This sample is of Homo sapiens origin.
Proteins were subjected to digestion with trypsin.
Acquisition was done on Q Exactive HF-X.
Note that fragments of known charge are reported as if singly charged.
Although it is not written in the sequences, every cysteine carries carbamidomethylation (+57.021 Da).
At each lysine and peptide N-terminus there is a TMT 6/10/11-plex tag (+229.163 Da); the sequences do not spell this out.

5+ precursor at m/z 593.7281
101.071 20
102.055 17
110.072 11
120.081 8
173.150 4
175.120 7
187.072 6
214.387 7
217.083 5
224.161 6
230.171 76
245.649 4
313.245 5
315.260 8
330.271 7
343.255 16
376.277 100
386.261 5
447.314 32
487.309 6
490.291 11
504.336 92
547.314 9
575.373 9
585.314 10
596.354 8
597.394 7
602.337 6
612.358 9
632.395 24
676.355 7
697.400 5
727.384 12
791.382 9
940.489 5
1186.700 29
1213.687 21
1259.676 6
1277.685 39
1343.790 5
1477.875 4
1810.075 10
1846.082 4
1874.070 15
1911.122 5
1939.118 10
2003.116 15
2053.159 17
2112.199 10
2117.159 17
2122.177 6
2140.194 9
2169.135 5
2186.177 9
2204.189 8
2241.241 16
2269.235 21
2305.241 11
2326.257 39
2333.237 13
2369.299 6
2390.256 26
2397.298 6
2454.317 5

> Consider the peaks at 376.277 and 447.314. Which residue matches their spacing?
gap=71.037; residue=alanine (A); residue mass=71.037

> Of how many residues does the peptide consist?
Residues: 20.

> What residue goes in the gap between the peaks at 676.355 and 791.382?
The distance between the peaks is 115.027, which fits the residue mass of aspartate (D), 115.027.

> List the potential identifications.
{"LM[+15.9949]GEDEKPAAKENSEGAGAK": "99%"}

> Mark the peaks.
376.277 y1
447.314 y2
224.161 y2^2+
504.336 y3
575.373 y4
632.395 y5
343.255 b1
490.291 b2
547.314 b3
676.355 b4
791.382 b5
1277.685 b7
1874.070 b11
2003.116 b12
2117.159 b13
2204.189 b14
2333.237 b15
2390.256 b16
487.309 y3-17
612.358 b4-64
727.384 b5-64
1213.687 b7-64
1810.075 b11-64
1939.118 b12-64
2053.159 b13-64
2140.194 b14-64
2186.177 b14-18
2269.235 b15-64
2326.257 b16-64
2397.298 b17-64
2454.317 b18-64
315.260 a1
1846.082 a11
2305.241 a15
187.072 internal GE
217.083 internal SE
597.394 internal KPAA
602.337 internal DEK
102.055 immonium E
230.171 intact tag

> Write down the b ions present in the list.
b1, b2, b3, b4, b5, b7, b11, b12, b13, b14, b15 and b16.

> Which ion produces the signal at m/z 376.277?
That's y1 at m/z 376.277, in other words the last residue (K), charge 1+.

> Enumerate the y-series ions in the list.
y1, y2, y3, y4 and y5.

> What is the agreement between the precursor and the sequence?
Calculated m/z 593.7282 implies an error of -0.1 ppm.